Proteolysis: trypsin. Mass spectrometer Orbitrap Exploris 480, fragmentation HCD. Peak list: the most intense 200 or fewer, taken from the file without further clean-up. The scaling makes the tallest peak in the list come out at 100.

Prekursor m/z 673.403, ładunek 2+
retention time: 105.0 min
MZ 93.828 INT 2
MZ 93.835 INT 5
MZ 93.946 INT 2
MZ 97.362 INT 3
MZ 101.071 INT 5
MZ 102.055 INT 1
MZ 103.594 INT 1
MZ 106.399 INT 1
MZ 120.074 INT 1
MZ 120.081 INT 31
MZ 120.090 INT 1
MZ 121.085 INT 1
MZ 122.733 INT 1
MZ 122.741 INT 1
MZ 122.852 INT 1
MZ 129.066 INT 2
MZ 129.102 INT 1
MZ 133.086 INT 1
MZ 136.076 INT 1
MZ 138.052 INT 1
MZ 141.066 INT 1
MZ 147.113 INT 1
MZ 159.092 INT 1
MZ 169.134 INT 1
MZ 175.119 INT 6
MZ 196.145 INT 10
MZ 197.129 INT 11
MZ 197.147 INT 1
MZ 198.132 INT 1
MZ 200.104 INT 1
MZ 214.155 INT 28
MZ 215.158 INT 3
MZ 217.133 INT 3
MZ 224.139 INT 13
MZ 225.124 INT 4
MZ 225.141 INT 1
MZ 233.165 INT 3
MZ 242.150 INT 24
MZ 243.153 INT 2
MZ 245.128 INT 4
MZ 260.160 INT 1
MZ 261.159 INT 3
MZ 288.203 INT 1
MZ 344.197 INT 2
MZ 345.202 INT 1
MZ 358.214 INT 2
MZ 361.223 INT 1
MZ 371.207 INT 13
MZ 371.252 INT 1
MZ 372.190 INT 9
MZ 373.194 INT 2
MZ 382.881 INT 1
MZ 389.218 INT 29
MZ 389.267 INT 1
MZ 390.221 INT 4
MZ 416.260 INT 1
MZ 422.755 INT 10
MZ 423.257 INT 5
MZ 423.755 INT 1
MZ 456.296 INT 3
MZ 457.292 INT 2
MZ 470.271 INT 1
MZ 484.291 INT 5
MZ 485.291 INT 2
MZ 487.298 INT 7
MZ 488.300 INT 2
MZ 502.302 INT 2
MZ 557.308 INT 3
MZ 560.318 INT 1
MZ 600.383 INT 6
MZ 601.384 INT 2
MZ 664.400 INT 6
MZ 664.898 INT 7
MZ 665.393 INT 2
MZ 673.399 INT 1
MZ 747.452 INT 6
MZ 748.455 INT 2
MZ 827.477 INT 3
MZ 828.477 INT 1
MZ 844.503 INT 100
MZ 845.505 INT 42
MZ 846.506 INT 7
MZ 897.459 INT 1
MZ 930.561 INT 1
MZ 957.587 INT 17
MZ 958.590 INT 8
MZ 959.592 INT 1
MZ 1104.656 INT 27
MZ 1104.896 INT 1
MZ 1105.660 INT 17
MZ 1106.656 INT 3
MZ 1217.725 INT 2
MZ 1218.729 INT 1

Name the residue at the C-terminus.
R, that is, arginine.

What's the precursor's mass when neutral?
It is 1344.791 Da, since (m/z − 1.00728) × 2 gives that value.

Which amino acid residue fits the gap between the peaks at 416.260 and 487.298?
Gap of 71.038 observed, consistent with residue mass 71.037 for alanine (A).

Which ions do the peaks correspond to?
101.071 a1, 120.081 imm F, 121.085 imm F iso1, 175.119 y1, 200.104 internal-AQ, 214.155 a2, 215.158 a2 iso1, 217.133 internal-PF-CO, 224.139 b2-H2O, 225.124 b2-NH3, 225.141 b2-H2O iso1, 233.165 internal-LF-CO, 242.150 b2, 243.153 b2 iso1, 245.128 internal-PF, 261.159 internal-LF, 288.203 y2, 358.214 internal-FLP, 361.223 a3, 371.207 b3-H2O, 372.190 b3-NH3, 373.194 b3-NH3 iso1, 389.218 b3, 390.221 b3 iso1, 416.260 y3, 422.755 y7²⁺, 423.257 y7²⁺ iso1, 423.755 y7²⁺ iso2, 470.271 y4-NH3, 484.291 b4-H2O, 485.291 b4-H2O iso1, 487.298 y4, 488.300 y4 iso1, 502.302 b4, 557.308 internal-PFIAQ, 600.383 y5, 601.384 y5 iso1, 664.400 precursor-H2O²⁺, 664.898 precursor-H2O²⁺ iso1, 673.399 precursor²⁺, 747.452 y6, 748.455 y6 iso1, 827.477 y7-NH3, 828.477 y7-NH3 iso1, 844.503 y7, 845.505 y7 iso1, 846.506 y7 iso2, 957.587 y8, 958.590 y8 iso1, 959.592 y8 iso2, 1104.656 y9, 1105.660 y9 iso1, 1106.656 y9 iso2

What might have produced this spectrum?
QLFLPFIAQIR (confident)